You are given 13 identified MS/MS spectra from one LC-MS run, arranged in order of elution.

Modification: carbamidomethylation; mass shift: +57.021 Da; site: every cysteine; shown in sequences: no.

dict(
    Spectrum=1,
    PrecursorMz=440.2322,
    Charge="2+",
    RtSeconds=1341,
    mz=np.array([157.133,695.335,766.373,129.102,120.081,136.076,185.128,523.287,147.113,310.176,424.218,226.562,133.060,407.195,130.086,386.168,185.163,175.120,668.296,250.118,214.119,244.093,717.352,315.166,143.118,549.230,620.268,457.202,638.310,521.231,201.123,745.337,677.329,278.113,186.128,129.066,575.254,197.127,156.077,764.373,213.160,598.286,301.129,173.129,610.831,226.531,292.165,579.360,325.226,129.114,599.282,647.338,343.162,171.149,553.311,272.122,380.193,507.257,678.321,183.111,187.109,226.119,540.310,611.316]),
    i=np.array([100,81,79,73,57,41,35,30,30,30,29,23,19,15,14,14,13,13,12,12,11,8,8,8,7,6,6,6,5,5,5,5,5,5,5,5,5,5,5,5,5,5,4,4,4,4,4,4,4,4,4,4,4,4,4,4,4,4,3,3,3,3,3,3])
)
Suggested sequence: LAGDVNYK
Est. probability: 99%
Mods: none
Bonds covered: 7 of 7
Measured neutral mass: 878.450 Da
Stretches of unproven order: none
Annotation: internal-AG 129.07, y1-H2O 129.10, y1-NH3 130.09, immonium Y 136.08, y1 147.11, a2 157.13, b2 185.13, internal-VN 214.12, internal-AGD 244.09, internal-NY-CO 250.12, internal-GDV 272.12, internal-NY 278.11, y2-H2O 292.17, y2 310.18, internal-AGDV 343.16, internal-GDVN 386.17, y3-NH3 407.20, y3 424.22, y4 523.29, y5 638.31, y6-H2O 677.33, y6 695.34, y7 766.37

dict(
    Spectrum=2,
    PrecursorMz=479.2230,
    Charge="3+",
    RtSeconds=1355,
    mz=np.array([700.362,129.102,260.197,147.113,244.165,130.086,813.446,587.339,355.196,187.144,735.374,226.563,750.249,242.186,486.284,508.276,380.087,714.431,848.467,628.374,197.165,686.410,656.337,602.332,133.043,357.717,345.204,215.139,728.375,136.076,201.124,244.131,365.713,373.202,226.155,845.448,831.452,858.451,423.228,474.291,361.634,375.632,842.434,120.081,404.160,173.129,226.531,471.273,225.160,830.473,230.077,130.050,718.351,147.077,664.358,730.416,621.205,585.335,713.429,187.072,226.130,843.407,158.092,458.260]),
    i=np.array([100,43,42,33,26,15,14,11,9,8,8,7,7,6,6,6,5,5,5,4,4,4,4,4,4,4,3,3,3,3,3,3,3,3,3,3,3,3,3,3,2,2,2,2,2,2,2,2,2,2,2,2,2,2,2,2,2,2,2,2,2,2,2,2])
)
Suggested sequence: CKDCGEVTLEPK
Est. probability: 99%
Mods: only the fixed ones
Bonds covered: 8 of 11
Measured neutral mass: 1434.647 Da
Stretches of unproven order: C1-D3, C4-G5
Annotation: y1-H2O 129.10, y1-NH3 130.09, a1 133.04, y1 147.11, y2-H2O 226.16, y2 244.17, y3-H2O 355.20, y3 373.20, b6^2 375.63, b3 404.16, y4 486.28, y5 587.34, b5 621.21, y6 686.41, b6 750.25

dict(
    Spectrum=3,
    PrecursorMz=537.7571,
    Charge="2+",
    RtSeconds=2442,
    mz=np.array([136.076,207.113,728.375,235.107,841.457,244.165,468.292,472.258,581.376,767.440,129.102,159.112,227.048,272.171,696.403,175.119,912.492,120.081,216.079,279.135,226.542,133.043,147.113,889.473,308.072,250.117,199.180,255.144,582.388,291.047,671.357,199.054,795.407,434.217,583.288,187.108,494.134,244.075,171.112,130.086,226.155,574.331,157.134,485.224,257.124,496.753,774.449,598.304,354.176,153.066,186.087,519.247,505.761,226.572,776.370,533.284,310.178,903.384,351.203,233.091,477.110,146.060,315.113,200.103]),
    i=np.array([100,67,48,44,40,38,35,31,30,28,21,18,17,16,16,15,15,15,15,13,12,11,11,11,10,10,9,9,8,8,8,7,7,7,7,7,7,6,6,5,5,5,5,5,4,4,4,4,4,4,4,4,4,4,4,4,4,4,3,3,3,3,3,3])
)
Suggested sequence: CM[Oxidation]ADLPVPR
Est. probability: 99%
Mods: oxidation on M2
Bonds covered: 6 of 8
Measured neutral mass: 1073.500 Da
Stretches of unproven order: C1-M2, P6-V7
Annotation: a1 133.04, y1 175.12, b2-CH4SO 244.08, y2-NH3 255.14, y2 272.17, b2 308.07, b3-CH4SO 315.11, y4 468.29, b4 494.13, precursor-CH4SO^2 505.76, y5 581.38, y6 696.40, y7 767.44

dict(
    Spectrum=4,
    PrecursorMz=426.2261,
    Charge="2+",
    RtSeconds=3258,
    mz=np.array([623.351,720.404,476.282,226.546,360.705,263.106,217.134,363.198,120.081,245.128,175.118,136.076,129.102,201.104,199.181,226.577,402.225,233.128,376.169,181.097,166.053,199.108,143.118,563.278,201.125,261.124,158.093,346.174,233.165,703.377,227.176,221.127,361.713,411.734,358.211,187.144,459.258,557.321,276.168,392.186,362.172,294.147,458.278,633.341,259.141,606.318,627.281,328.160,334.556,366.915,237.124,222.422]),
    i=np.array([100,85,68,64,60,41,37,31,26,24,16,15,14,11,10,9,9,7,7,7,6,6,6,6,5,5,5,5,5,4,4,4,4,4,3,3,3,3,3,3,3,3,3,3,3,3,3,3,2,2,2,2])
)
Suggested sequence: MPFLSTR
Est. probability: 99%
Mods: none
Bonds covered: 6 of 6
Measured neutral mass: 850.438 Da
Stretches of unproven order: none
Annotation: immonium F 120.08, y1-NH3 158.09, y1 175.12, a2 201.10, internal-LS 201.13, internal-PF-CO 217.13, internal-PF 245.13, y2-NH3 259.14, y2 276.17, y3-NH3 346.17, internal-PFL 358.21, y6^2 360.71, y3 363.20, b3 376.17, y4-NH3 459.26, y4 476.28, y5-NH3 606.32, y5 623.35, y6-NH3 703.38, y6 720.40

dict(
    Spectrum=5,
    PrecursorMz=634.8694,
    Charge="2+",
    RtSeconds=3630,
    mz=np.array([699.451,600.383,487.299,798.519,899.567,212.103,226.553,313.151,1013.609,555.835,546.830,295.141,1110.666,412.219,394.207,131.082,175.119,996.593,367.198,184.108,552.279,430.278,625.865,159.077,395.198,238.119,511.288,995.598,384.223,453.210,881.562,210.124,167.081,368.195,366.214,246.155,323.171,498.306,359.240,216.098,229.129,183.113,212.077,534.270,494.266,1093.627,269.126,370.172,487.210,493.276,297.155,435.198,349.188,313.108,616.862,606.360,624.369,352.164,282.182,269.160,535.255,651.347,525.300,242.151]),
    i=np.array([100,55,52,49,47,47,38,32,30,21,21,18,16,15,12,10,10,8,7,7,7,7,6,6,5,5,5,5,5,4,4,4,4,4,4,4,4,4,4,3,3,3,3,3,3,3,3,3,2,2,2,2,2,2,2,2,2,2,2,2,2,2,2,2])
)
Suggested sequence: GTPNTVVLGAIAR
Est. probability: 99%
Mods: none
Bonds covered: 12 of 12
Measured neutral mass: 1267.724 Da
Stretches of unproven order: none
Annotation: a2 131.08, b2 159.08, y1 175.12, internal-PN-CO 184.11, internal-PN 212.10, internal-NT 216.10, y2-NH3 229.13, b3-H2O 238.12, internal-LGA 242.15, y2 246.16, internal-TPN-H2O 295.14, internal-TPN 313.15, b4-H2O 352.16, y3 359.24, b4 370.17, internal-PNTV 412.22, y4 430.28, b5-H2O 453.21, y5 487.30, y10-H2O^2 498.31, internal-PNTVV 511.29, y11-H2O^2 546.83, b6-H2O 552.28, y11^2 555.84, y6 600.38, y12^2 606.36, internal-PNTVVL 624.37, precursor-H2O^2 625.87, b7-H2O 651.35, y7 699.45, y8 798.52, y9-H2O 881.56, y9 899.57, y10-H2O 995.60, y10 1013.61, y11-NH3 1093.63, y11 1110.67

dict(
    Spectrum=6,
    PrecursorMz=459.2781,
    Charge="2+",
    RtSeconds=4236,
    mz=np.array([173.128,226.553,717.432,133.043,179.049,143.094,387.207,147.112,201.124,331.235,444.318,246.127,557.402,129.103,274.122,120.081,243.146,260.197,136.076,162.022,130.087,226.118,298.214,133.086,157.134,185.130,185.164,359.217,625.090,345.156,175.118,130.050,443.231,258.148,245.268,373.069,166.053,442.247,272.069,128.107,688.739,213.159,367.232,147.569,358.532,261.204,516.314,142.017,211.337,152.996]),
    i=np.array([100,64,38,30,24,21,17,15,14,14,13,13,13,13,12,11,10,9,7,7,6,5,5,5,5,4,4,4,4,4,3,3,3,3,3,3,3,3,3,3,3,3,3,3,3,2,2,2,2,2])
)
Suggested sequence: SLCLLALK
Est. probability: 99%
Mods: only the fixed ones
Bonds covered: 6 of 7
Measured neutral mass: 916.542 Da
Stretches of unproven order: S1-L2
Annotation: y1-H2O 129.10, y1-NH3 130.09, immonium C(cam) 133.04, y1 147.11, internal-LA-CO 157.13, a2 173.13, internal-LA 185.13, b2 201.12, internal-LC-CO 246.13, y2 260.20, internal-LC 274.12, internal-LLA 298.21, y3 331.24, y6^2 359.22, internal-LCL 387.21, y4 444.32, y5 557.40, y6 717.43

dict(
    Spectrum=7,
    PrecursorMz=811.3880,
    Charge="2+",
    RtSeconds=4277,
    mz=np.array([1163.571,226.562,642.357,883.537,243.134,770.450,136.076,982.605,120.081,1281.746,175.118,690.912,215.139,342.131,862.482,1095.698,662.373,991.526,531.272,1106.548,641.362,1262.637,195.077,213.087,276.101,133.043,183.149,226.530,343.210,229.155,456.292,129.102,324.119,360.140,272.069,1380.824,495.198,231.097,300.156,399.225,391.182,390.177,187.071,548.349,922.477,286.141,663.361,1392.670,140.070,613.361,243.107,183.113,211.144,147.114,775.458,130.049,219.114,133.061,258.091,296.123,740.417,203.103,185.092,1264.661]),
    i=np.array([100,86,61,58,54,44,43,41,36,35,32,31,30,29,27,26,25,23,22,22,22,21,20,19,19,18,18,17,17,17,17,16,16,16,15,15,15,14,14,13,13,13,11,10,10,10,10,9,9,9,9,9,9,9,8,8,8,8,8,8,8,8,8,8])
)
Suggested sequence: ETEVGDESISWTIR
Est. probability: 99%
Mods: none
Bonds covered: 9 of 13
Measured neutral mass: 1620.761 Da
Stretches of unproven order: E1-T2, S10-I13
Annotation: y1 175.12, a2 203.10, b2-H2O 213.09, b2 231.10, internal-EVG 286.14, b3-H2O 342.13, b3 360.14, y5 662.37, y6 775.46, y7 862.48, y8 991.53, y9 1106.55, y10 1163.57, y11 1262.64

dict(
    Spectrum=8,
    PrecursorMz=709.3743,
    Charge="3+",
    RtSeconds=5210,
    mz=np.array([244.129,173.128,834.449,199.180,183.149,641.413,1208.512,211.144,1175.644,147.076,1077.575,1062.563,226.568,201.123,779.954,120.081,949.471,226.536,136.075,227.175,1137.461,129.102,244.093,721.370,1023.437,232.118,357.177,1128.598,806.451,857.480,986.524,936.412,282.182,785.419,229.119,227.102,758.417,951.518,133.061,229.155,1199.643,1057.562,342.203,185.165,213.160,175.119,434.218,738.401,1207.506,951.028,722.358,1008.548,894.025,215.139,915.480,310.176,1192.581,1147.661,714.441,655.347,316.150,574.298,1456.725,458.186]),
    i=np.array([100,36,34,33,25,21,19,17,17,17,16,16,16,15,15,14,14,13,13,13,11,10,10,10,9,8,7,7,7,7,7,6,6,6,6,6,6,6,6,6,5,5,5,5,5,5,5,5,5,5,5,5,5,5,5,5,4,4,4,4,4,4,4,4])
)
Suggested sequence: SLDQLIEQAAAETDPAVRAK
Est. probability: 99%
Mods: none
Bonds covered: 10 of 19
Measured neutral mass: 2125.101 Da
Stretches of unproven order: S1-L2, Q4-L5, E7-Q8, T13-D14, P15-K20
Annotation: y1-H2O 129.10, a2 173.13, b2 201.12, b3 316.15, y6 641.41, y13-H2O^2 655.35, y15^2 785.42, y8 857.48, y9 986.52, y10 1057.56, y11 1128.60, y12 1199.64, y14 1456.73

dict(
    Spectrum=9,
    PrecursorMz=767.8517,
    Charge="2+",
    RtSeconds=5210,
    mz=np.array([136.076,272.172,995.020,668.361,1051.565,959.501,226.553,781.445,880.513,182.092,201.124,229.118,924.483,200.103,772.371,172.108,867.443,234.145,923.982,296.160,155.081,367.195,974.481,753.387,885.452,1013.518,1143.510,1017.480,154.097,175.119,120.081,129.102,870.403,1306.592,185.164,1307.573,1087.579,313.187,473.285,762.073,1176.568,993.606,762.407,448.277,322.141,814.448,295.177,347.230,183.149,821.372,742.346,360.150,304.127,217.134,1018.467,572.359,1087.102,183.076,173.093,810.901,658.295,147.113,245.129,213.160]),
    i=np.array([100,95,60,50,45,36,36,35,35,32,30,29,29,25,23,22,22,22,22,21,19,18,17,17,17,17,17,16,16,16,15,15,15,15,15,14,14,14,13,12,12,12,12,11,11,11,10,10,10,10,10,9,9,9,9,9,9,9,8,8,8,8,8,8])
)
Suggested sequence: GTDPFFQAFGEYR
Est. probability: 90%
Mods: none
Bonds covered: 4 of 12
Measured neutral mass: 1533.689 Da
Stretches of unproven order: G1-F5, A8-Y12
Annotation: immonium F 120.08, immonium Y 136.08, y1 175.12, y6 742.35, y7 870.40, y8 1017.48
Likely co-fragmented peptide: QAIAALIDRDFICNQVLQGR (3+), giving b2 200.10, b3 313.19, y4 473.29, y7 814.45, y8 974.48

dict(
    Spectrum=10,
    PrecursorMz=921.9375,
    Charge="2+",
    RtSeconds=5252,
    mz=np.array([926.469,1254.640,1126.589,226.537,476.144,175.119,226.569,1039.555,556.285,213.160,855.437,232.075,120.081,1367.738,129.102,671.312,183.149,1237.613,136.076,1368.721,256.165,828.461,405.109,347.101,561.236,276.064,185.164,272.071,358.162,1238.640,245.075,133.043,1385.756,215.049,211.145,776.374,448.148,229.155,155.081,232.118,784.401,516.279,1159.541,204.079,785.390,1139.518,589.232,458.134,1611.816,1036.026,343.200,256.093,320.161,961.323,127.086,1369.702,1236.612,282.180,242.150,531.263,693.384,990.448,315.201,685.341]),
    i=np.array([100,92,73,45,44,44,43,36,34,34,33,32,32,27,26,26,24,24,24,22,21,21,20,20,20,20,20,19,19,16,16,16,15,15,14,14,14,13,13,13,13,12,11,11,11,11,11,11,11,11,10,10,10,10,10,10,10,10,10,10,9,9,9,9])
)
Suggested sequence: ACDEIQSIAAIDFAYR
Est. probability: 99%
Mods: only the fixed ones
Bonds covered: 12 of 15
Measured neutral mass: 1841.860 Da
Stretches of unproven order: A1-C2, F13-Y15
Annotation: immonium F 120.08, immonium C(cam) 133.04, immonium Y 136.08, y1 175.12, a2 204.08, b2 232.08, internal-IQ 242.15, internal-DE 245.08, internal-IAA 256.17, internal-CD 276.06, internal-SIAA 343.20, b3 347.10, internal-DEI 358.16, internal-CDE 405.11, a4 448.15, b4-H2O 458.13, b4 476.14, y4 556.29, a5 561.24, b5 589.23, y5 671.31, y6 784.40, y7 855.44, y8 926.47, y9 1039.56, y10 1126.59, y11-NH3 1237.61, y11 1254.64, y12 1367.74, y14 1611.82

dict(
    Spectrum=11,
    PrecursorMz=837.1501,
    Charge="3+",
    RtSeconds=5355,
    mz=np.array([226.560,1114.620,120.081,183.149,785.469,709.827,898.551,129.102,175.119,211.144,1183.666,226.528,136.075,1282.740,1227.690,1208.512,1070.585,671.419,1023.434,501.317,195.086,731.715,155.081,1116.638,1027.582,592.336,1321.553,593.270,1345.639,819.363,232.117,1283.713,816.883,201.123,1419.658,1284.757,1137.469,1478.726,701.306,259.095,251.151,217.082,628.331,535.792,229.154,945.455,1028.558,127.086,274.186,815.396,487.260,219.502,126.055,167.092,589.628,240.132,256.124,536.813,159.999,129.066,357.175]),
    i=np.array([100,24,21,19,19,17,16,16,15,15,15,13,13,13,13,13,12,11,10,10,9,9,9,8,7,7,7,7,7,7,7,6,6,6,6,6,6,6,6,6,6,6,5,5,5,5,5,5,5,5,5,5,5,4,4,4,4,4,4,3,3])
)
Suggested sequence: KVAVQLGTTGDLVISEINGIQVVR
Est. probability: 90%
Mods: none
Bonds covered: 11 of 23
Measured neutral mass: 2508.428 Da
Stretches of unproven order: K1-T9, G10-D11, E16-I17, G19-I20, Q21-V22
Annotation: y1 175.12, b2-NH3 211.14, y2 274.19, internal-EIN 357.18, y4 501.32, b11^2 535.79, b12^2 592.34, y6 671.42, y7 785.47, b9 898.55, y9 1027.58, b11 1070.59, y10 1114.62, b12 1183.67, y11 1227.69, b13 1282.74

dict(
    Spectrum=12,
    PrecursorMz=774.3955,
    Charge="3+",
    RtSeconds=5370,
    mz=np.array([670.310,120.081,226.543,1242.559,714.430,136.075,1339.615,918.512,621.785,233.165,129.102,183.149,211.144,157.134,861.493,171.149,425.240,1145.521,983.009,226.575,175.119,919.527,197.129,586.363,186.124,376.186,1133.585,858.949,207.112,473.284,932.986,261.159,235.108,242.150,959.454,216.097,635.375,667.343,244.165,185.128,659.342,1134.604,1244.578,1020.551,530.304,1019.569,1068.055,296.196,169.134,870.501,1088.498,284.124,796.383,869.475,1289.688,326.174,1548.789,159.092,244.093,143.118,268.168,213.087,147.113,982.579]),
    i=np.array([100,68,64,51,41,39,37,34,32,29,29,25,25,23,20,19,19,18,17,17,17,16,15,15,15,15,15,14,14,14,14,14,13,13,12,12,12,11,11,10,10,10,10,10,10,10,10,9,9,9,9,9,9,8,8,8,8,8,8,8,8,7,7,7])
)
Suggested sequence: YAPVVEPILPPGEYEEYSLR
Est. probability: 99%
Mods: none
Bonds covered: 12 of 19
Measured neutral mass: 2320.165 Da
Stretches of unproven order: Y1-A2, P3-V5, P7-I8, E16-L19
Annotation: immonium Y 136.08, y1 175.12, a2 207.11, b2 235.11, internal-APV 268.17, internal-PGE 284.12, internal-PVV 296.20, internal-VEP 326.17, internal-PVVE 425.24, b5 530.30, y10^2 621.79, internal-PVVEPI 635.38, b6 659.34, y5 667.34, y11^2 670.31, y6 796.38, b8 869.48, y7 959.45, b9 982.58, y8 1088.50, y9 1145.52, y10 1242.56, y11 1339.62
Likely co-fragmented peptide: FLDVGKPIYGVNTGFGALANIR (3+), giving b2 261.16, b3 376.19, y4 473.28, y7 714.43, y8 861.49, y9 918.51, y10 1019.57

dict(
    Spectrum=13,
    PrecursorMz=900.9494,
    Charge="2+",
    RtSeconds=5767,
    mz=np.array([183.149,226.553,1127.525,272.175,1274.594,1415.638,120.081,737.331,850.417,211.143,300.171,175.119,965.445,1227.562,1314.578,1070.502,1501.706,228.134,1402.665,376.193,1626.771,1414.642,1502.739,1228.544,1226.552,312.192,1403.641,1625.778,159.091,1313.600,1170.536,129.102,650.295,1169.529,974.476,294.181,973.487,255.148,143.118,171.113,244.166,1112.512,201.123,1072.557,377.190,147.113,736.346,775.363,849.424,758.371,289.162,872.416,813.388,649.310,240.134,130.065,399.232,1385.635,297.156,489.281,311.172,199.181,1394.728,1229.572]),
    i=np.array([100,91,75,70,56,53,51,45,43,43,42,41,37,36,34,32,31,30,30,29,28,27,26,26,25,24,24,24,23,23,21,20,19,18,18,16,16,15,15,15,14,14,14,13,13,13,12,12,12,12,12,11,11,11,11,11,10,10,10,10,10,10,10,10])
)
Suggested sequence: WIVQFGPTNAWYYR
Est. probability: 99%
Mods: none
Bonds covered: 7 of 13
Measured neutral mass: 1799.884 Da
Stretches of unproven order: W1-I2, P7-N9, A10-Y13
Annotation: immonium F 120.08, immonium W 159.09, y1 175.12, a2 272.18, b2 300.17, b3 399.23, y5 758.37, y8 1070.50, y9 1127.53, y10 1274.59, y11-NH3 1385.64, y11 1402.67, y12 1501.71, b13 1626.77

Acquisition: Organism of origin: Fervidobacterium pennivorans DSM 9078. The sample: strain: DSM 9078; genome: CP003260. Enzymatic digestion was performed using trypsin. Acquisition instrument: Orbitrap Exploris 480.